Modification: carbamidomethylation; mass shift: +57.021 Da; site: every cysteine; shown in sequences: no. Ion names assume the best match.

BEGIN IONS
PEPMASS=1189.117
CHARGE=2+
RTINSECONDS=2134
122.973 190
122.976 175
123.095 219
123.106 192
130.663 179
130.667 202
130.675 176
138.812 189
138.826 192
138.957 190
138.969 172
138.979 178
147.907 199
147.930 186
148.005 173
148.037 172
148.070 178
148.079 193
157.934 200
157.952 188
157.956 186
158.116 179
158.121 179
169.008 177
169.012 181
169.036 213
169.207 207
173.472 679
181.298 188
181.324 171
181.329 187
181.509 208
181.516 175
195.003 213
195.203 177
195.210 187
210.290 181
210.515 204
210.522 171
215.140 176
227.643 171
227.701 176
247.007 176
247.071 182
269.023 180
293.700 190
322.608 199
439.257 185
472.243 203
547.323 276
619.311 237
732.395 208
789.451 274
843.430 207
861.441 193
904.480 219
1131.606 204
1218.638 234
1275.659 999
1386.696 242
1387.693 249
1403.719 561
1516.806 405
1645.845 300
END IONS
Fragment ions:
| m/z | ion |
|---|---|
| 215.140 | b2 |
| 472.243 | b4 |
| 547.323 | y5 |
| 619.311 | b5 |
| 732.395 | b6 |
| 789.451 | y7 |
| 843.430 | b7-H2O |
| 861.441 | b7 |
| 904.480 | y8 |
| 1131.606 | y10 |
| 1218.638 | y11 |
| 1275.659 | y12 |
| 1386.696 | y13-NH3 |
| 1387.693 | y13-NH3 M+1 |
| 1403.719 | y13 |
| 1516.806 | y14 |
| 1645.845 | y15 |
Best hit: TLEQFLEIQGSNIDELSTAIR - 99%
Molecular formula: C103H169N27O37 | Explained intensity: 36% | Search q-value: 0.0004 | Neutral mass: 2376.219 Da | Stretches of unproven order: T1-L2, E3-Q4, N12-I13, E15-L16, S17-R21

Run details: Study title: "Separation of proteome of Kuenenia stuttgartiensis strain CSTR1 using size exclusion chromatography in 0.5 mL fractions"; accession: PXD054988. Sample from Candidatus Kuenenia stuttgartensis. Recorded for this sample: run type: fraction series; strain: CSTR1; material: cell extract; extract: size exclusion fraction F4 (0.5 mL); fraction: F4. The protease here was trypsin. Fragmentation by HCD; spectra measured on Orbitrap Fusion.